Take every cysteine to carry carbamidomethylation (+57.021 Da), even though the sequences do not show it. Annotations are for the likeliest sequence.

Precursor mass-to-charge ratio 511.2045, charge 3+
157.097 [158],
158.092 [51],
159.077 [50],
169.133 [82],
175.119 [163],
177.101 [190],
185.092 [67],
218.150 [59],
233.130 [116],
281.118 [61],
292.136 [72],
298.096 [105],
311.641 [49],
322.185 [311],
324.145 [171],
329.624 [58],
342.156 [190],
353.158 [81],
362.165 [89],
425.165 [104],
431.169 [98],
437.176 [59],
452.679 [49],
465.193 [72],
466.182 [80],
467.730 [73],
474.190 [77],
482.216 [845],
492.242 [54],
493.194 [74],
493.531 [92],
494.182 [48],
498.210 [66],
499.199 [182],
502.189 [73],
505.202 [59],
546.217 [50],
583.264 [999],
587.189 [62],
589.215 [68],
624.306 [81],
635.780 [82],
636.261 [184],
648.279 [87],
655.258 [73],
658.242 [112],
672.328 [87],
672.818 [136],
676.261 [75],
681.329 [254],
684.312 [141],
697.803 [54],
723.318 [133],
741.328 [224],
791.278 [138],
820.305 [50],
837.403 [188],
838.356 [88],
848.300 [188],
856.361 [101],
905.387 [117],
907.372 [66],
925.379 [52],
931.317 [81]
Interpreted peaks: y1 +R at 175.12, y2 +F at 322.19, y3 +C at 482.22, y4 +T at 583.26, y4++ at 292.14, y5 +T at 684.31, y6 +G at 741.33, y7 +D at 856.36, b3 +GFH at 342.16, b4 +C at 502.19, b5 +S at 589.22, b7 +SD at 791.28, b8 +G at 848.30, y1-NH3 at 158.09, y3-NH3 at 465.19, y6-H2O at 723.32, y6-H2O++ at 362.17, y7-H2O at 838.36, y8-H2O at 925.38, y11-H2O++ at 655.26, b3-H2O at 324.15, b6-H2O at 658.24, b6-H2O++ at 329.62, a2 at 177.10, a4 at 474.19, a8 at 820.31, prec-H2O+++ at 505.20, internal-GT at 159.08, internal-HC at 298.10
Best match: GFHCSSDGTTCFR
Chance of being right: 99%
Modifications: only the fixed ones
Monoisotopic mass: 1530.5980 Da
Mass error: -4.1 ppm
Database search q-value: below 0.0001
Protein's organism: Cricetulus griseus
Precursor neutral mass: 1530.592 Da
Stretches of unproven order: G1-H3

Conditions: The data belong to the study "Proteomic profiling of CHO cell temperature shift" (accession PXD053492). Origin (species): Cricetulus griseus. The sample: strain: CHO-K1 (monoclonal antibody producing); material: cells; medium: SFM-II; treatment: temperature shift to 31 °C. Proteins were proteolysed with trypsin. Recorded with HCD fragmentation (instrument: Orbitrap Eclipse).